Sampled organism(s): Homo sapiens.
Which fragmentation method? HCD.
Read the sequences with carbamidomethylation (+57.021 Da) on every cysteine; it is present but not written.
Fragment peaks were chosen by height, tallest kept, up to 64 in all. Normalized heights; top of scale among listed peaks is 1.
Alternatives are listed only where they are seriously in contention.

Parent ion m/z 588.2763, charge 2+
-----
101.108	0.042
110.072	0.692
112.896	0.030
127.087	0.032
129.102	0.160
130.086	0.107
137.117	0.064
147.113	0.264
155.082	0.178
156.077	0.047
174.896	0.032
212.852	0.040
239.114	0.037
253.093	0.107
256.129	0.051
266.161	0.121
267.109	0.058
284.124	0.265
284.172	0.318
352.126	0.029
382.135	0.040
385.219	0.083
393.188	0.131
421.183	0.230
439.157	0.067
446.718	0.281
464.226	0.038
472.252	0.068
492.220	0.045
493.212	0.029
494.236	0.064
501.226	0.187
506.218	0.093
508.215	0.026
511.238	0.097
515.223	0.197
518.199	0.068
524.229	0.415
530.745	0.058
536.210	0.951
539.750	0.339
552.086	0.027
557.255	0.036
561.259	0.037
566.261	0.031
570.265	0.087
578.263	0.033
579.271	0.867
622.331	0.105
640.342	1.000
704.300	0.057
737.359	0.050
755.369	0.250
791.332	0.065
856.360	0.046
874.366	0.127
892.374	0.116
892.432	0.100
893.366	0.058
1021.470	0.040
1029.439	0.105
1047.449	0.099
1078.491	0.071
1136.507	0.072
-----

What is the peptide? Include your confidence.
PGEHDPASTHK - 0.99

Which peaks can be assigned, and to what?
147.113 -> y1 +K | 284.172 -> y2 +H | 385.219 -> y3 +T | 472.252 -> y4 +S | 640.342 -> y6 +PA | 755.369 -> y7 +D | 892.432 -> y8 +H | 446.718 -> y8(2+) | 1021.470 -> y9 +E | 511.238 -> y9(2+) | 1078.491 -> y10 +G | 539.750 -> y10(2+) | 155.082 -> b2 +PG | 284.124 -> b3 +E | 421.183 -> b4 +H | 536.210 -> b5 +D | 704.300 -> b7 +PA | 791.332 -> b8 +S | 892.374 -> b9 +T | 1029.439 -> b10 +H | 515.223 -> b10(2+) | 129.102 -> y1-H2O | 130.086 -> y1-NH3 | 266.161 -> y2-H2O | 622.331 -> y6-H2O | 737.359 -> y7-H2O | 530.745 -> y10-H2O(2+) | 518.199 -> b5-H2O | 874.366 -> b9-H2O | 506.218 -> b10-H2O(2+) | 127.087 -> a2 | 256.129 -> a3 | 393.188 -> a4 | 508.215 -> a5 | 579.271 -> p-H2O(2+) | 239.114 -> internal-TH | 253.093 -> internal-HD | 267.109 -> internal-EH | 382.135 -> internal-EHD | 439.157 -> internal-GEHD | 494.236 -> internal-PASTH | 101.108 -> immonium K | 110.072 -> immonium H

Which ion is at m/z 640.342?
The m/z 640.342 peak is y6, meaning the last 6 residues (PASTHK), charge 1+.